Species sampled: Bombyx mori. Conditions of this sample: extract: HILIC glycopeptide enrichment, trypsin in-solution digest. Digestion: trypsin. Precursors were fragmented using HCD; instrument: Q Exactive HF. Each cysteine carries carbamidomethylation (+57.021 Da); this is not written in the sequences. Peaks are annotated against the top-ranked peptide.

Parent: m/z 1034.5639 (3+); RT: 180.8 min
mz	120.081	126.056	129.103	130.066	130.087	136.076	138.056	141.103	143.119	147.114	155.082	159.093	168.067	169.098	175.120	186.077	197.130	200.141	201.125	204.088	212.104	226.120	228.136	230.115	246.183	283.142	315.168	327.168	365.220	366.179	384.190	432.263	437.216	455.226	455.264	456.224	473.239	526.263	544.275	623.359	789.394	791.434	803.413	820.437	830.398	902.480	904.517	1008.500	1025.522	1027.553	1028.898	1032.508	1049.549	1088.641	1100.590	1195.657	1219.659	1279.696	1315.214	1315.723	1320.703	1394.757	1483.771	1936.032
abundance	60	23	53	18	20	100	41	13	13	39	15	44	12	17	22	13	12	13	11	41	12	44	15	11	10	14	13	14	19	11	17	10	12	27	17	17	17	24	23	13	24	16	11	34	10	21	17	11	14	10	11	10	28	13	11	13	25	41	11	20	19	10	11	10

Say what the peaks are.
147.114 → y1 +K
246.183 → y2 +V
432.263 → y3 +W
789.394 → y6 +NNE
902.480 → y7 +I
1049.549 → y8 +F
1219.659 → y10 +GL
1320.703 → y11 +T
1483.771 → y12 +Y
1936.032 → y16
1195.657 → y20 2+
1279.696 → y22 2+ +PA
1315.214 → y23 2+ +A
315.168 → b4
473.239 → b6 +SA
544.275 → b7 +A
1100.590 → b22 2+
129.103 → y1-H2O
130.087 → y1-NH3
155.082 → b2-H2O
226.120 → b3-H2O
384.190 → b5-H2O
455.226 → b6-H2O
526.263 → b7-H2O
141.103 → int(AP-CO)
169.098 → int(AP)
200.141 → int(IN-CO)
212.104 → int(QT-H2O)
228.136 → int(IN)
230.115 → int(QT)
327.168 → int(PQT)
455.264 → int(PQTK)
623.359 → int(PAPQTK)
120.081 → imm. F
136.076 → imm. Y
159.093 → imm. W
1315.723 → y23 2+ M+1

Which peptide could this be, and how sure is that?
1) ATAASAAPAPQTKPEILYTGLFINNEWVK (0.99)

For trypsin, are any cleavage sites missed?
None present.

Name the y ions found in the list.
y1, y2, y3, y6, y7, y8, y10, y11, y12, y16, y20, y22 and y23.

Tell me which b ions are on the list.
b4, b6, b7 and b22.